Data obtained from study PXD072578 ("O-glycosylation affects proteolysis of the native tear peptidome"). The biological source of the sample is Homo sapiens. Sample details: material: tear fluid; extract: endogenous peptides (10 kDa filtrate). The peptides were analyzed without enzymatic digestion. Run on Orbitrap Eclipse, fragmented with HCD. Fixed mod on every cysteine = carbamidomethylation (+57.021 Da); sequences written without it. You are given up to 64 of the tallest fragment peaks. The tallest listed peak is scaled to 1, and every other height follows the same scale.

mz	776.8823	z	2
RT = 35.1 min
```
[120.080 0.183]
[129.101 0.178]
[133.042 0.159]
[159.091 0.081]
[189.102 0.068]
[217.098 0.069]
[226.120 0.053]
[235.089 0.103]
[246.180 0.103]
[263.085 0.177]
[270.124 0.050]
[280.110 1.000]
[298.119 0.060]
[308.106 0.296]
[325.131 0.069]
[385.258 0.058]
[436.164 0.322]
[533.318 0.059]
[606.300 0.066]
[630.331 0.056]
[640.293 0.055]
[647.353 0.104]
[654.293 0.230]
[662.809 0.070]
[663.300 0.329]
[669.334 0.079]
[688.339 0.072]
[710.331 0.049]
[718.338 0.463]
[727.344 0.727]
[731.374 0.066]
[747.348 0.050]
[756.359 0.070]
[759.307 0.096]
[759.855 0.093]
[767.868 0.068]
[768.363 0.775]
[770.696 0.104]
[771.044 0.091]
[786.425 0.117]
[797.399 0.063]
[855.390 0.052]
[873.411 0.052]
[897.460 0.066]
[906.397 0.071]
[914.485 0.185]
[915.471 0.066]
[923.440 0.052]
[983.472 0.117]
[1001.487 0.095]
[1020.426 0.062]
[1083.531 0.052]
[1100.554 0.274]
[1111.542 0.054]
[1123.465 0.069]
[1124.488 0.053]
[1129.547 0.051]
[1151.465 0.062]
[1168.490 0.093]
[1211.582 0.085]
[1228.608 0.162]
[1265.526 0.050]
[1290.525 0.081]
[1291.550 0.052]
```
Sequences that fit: {"CFQWQRNMRKV": "99%"}
Modifications: only the fixed ones
Chemical formula: C67H105N23O16S2
Share of listed intensity explained: 56%
Backbone bonds with an ion: 7 of 10
From protein: Lactotransferrin (LTF, P02788)
Protein's organism: Homo sapiens
Matched peaks: y2 246.180 | y4 533.318 | y5 647.353 | b2 308.106 | b3 436.164 | b6 906.397 | b7 1020.426 | b8 1151.465 | b9++ 654.293 | b10++ 718.338 | y3-NH3 385.258 | y5-NH3 630.331 | y6-NH3 786.425 | y7-NH3 914.485 | y8-NH3 1100.554 | y9-NH3 1228.608 | y10-NH3++ 688.339 | a1 133.042 | a2 280.110 | prec-H2O++ 767.868 | prec-NH3++ 768.363 | imm(F) 120.080 | imm(W) 159.091